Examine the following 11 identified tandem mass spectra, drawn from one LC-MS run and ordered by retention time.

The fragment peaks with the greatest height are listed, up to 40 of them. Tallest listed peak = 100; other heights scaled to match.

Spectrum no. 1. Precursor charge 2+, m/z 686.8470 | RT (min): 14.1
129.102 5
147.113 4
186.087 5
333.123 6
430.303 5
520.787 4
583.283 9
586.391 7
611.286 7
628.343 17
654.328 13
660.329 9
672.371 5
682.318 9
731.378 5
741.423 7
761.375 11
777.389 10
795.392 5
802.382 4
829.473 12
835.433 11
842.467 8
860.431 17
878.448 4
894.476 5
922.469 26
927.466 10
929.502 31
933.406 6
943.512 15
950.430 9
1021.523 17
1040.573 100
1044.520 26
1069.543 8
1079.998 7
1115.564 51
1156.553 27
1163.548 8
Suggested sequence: ANM(ox)PNGGEGVALVK (99%)
Formula: C57H97N17O20S
Precursor mass error: -1.6 ppm
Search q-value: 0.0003
Measured neutral mass: 1371.679 Da
Fragment matches:
y1-H2O 129.10
y1 147.11
b2 186.09
b3 333.12
y4 430.30
y11(2+) 520.79
y6 586.39
y9 829.47
y10 943.51
b11-CH4SO 950.43
y11 1040.57
Looks chimeric with: MQADSTLPVEQR (2+), giving y5 628.34, y6 741.42, y8 929.50, y10 1115.56

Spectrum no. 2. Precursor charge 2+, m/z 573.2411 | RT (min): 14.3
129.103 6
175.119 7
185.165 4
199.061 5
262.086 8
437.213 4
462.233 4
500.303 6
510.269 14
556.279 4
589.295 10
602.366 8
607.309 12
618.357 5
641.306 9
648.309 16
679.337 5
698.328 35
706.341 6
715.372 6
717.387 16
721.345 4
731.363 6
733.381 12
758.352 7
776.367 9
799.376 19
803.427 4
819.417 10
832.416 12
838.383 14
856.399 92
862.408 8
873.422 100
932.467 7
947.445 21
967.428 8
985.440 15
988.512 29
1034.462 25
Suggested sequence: C(cam)EGTGMSFTR (99%)
Formula: C45H72N14O17S2
Precursor mass error: +3.1 ppm
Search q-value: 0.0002
Measured neutral mass: 1144.468 Da
Fragment matches:
y1 175.12
a2 262.09
y4 510.27
y5 641.31
y6 698.33
y7 799.38
y8-H2O 838.38
y8 856.40
y9-H2O 967.43
y9 985.44

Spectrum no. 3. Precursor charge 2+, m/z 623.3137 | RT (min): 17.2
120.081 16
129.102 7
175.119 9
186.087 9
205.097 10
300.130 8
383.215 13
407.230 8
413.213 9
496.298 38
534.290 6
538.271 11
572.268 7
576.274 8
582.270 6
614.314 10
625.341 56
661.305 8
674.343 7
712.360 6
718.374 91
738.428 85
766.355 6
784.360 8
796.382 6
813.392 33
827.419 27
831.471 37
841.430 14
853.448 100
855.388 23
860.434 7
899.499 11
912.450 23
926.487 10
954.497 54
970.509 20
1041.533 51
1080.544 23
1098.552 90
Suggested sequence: FGSTDLELHAR (99%)
Formula: C54H84N16O18
Precursor mass error: -1.7 ppm
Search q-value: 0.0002
Measured neutral mass: 1244.613 Da
Fragment matches:
Imm-F 120.08
y1 175.12
b2 205.10
y3 383.22
y4 496.30
parent-H2O(2+) 614.31
y5 625.34
y6 738.43
y7 853.45
y8 954.50
y9 1041.53
y10-H2O 1080.54
y10 1098.55

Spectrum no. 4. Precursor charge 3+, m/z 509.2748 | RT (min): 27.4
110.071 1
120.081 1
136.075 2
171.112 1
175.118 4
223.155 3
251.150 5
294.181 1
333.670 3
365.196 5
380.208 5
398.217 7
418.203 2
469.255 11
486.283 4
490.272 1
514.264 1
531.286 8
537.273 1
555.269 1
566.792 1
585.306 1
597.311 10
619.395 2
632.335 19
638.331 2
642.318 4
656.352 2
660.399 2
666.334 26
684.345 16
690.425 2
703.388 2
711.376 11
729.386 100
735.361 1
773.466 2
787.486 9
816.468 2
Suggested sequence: HLFAQSIPTLQDR (99%)
Formula: C68H108N20O20
Precursor mass error: -1.5 ppm
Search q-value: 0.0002
Measured neutral mass: 1524.803 Da
Fragment matches:
Imm-H 110.07
Imm-F 120.08
y1 175.12
a2 223.16
b2 251.15
b6-H2O(2+) 333.67
y6(2+) 365.20
b3-H2O 380.21
b3 398.22
y3 418.20
b4 469.26
y4-NH3 514.26
y4 531.29
b5 597.31
y5 632.34
y11(2+) 638.33
a6 656.35
b6-H2O 666.33
b6 684.35
y6-H2O 711.38
y6 729.39

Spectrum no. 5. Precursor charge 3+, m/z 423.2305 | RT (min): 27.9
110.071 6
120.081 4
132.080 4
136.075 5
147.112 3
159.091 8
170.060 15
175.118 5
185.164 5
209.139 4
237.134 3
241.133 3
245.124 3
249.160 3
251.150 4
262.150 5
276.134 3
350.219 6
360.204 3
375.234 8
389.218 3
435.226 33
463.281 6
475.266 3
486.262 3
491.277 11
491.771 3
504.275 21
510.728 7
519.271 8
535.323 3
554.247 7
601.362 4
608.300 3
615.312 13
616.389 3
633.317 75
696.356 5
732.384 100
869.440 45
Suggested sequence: WVIHVEEISR (99%)
Formula: C58H90N16O16
Precursor mass error: -1.9 ppm
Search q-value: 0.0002
Measured neutral mass: 1266.670 Da
Fragment matches:
Imm-H 110.07
Imm-W 159.09
y1 175.12
int(HV-CO) 209.14
int(HV) 237.13
y2-NH3 245.12
int(IH) 251.15
y2 262.15
int(VIH) 350.22
y3 375.23
y7(2+) 435.23
y4-H2O 486.26
y8(2+) 491.77
y4 504.28
y5-H2O 615.31
y5 633.32
y6 732.38
y7 869.44

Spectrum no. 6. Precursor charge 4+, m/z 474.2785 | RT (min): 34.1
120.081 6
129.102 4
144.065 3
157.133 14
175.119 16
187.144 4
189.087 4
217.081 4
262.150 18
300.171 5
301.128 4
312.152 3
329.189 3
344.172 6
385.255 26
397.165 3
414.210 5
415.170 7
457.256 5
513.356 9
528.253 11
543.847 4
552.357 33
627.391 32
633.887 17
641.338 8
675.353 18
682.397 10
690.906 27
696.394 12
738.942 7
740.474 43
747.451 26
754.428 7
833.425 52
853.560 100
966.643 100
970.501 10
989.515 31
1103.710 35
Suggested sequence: ALDTLNYHLLLNKPIR (99%)
Formula: C87H144N24O23
Precursor mass error: +0.7 ppm
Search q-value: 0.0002
Measured neutral mass: 1893.085 Da
Fragment matches:
a2 157.13
y1 175.12
int(DT-CO) 189.09
int(DT) 217.08
int(YH) 301.13
y3 385.26
int(YHL) 414.21
int(NYH) 415.17
y4 513.36
int(LNYH) 528.25
y9-NH3(2+) 543.85
y9(2+) 552.36
y5 627.39
y10(2+) 633.89
y11-NH3(2+) 682.40
y11(2+) 690.91
y12-NH3(2+) 738.94
y6 740.47
y12(2+) 747.45
y7 853.56
y8 966.64
y9 1103.71

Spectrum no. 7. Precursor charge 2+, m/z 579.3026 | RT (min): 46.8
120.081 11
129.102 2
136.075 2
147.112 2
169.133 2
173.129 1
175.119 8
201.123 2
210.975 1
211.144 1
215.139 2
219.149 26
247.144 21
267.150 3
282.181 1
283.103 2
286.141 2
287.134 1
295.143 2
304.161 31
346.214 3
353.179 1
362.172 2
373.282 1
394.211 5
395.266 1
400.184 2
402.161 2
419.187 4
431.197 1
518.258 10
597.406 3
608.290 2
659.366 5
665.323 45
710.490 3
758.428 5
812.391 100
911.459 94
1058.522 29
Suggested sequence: VFVFFVDER (99%)
Formula: C57H80N12O14
Precursor mass error: -0.9 ppm
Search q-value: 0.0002
Measured neutral mass: 1156.591 Da
Fragment matches:
Imm-F 120.08
y1 175.12
a2 219.15
b2 247.14
int(FF-CO) 267.15
y2-NH3 287.13
int(FF) 295.14
y2 304.16
b3 346.21
int(FVD) 362.17
int(FVF) 394.21
y3-NH3 402.16
y3 419.19
y4 518.26
y5 665.32
y6 812.39
y7 911.46
y8 1058.52

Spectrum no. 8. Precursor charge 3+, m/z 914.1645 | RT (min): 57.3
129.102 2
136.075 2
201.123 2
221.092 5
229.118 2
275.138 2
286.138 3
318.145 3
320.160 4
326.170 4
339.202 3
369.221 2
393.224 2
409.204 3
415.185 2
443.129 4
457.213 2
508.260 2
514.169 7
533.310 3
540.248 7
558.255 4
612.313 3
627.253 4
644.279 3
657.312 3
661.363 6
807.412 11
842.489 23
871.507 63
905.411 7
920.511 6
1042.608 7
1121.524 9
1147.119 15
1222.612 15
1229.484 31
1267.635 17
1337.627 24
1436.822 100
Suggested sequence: YGVEPDIMTVAKPLANGLPIGAC(cam)LLK (90%)
Formula: C124H206N30O35S2
Precursor mass error: +0.5 ppm
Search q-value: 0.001
Measured neutral mass: 2739.472 Da
Fragment matches:
y1-H2O 129.10
Imm-Y 136.08
int(TV) 201.12
b2 221.09
int(VE) 229.12
int(GVE) 286.14
b3 320.16
int(VEP) 326.17
int(PIGA) 339.20
int(PDIM) 457.21
y4 533.31
int(PDIMT) 558.26
int(PIGAC(cam)L) 612.31
y6 661.36
y8 871.51
b8 905.41
y14 1436.82

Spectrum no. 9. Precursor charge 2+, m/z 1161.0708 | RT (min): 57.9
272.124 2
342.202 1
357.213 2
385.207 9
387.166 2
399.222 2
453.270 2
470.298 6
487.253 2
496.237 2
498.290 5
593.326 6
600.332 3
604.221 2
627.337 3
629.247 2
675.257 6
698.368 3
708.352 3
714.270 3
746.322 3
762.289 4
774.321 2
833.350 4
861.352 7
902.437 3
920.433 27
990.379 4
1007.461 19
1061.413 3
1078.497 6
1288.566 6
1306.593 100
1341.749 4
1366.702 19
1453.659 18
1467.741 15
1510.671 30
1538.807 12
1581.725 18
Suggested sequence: LGVDIIEAGFPMASPDDFEAVK (99%)
Formula: C105H161N23O34S
Precursor mass error: -1.1 ppm
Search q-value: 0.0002
Measured neutral mass: 2320.127 Da
Fragment matches:
int(GVD) 272.12
int(DII) 342.20
a4 357.21
b4 385.21
int(PMAS) 387.17
a5 470.30
b5 498.29
y5 593.33
int(PDDFE) 604.22
int(PDDFEA) 675.26
y6 708.35
y8 920.43
y9 1007.46
y10 1078.50
y12 1306.59
y13 1453.66
y14 1510.67
y15 1581.73

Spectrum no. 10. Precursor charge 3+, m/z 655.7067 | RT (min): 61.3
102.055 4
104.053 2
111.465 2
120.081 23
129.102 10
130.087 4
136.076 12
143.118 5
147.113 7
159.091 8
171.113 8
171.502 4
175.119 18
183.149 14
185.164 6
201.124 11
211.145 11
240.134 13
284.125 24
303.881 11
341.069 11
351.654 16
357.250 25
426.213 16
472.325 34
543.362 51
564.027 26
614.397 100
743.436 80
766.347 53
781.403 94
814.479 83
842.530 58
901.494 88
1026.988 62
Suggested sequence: IPELQAELGLSAEAAALLR (99%)
Formula: C87H149N23O28
Precursor mass error: +2.0 ppm
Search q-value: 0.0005
Measured neutral mass: 1964.098 Da
Fragment matches:
Imm-E 102.06
int(LG-CO) 143.12
int(LG) 171.11
y1 175.12
a2 183.15
int(LS) 201.12
b2 211.15
y4 472.33
y5 543.36
y6 614.40
y7 743.44
b7 781.40
y8 814.48

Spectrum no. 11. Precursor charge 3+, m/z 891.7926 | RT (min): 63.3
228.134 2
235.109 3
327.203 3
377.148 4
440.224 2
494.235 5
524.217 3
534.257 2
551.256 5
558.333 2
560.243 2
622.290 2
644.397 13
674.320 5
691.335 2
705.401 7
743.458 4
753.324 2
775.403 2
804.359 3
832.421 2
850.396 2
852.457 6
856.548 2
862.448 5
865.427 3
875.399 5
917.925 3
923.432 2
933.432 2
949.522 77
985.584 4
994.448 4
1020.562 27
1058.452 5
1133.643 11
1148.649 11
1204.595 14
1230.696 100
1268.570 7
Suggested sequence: SFANTGLMAGPGPNQPLAPFFAALQR (90%)
Formula: C122H185N33O33S
Precursor mass error: +1.0 ppm
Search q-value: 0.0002
Measured neutral mass: 2672.356 Da
Fragment matches:
b2 235.11
int(PGPNQ) 494.24
y5 558.33
b6-H2O 560.24
b7-NH3 674.32
b7 691.34
y6 705.40
b8-H2O 804.36
y7 852.46
b9-H2O 875.40
y8 949.52
y9 1020.56
y10 1133.64
y11 1230.70

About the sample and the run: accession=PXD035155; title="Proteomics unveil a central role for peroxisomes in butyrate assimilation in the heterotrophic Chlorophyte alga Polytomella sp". The analysed material came from Polytomella sp. SAG 198.80. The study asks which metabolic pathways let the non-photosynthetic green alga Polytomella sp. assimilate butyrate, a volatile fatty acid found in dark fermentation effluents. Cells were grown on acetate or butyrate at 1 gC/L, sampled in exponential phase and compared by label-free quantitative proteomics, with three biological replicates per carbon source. The sample: strain: SAG 198.80; material: cells; medium: HBP medium with butyrate (1 gC/L); time: exponential growth phase. The digesting enzyme was trypsin. Instrument = Q Exactive HF.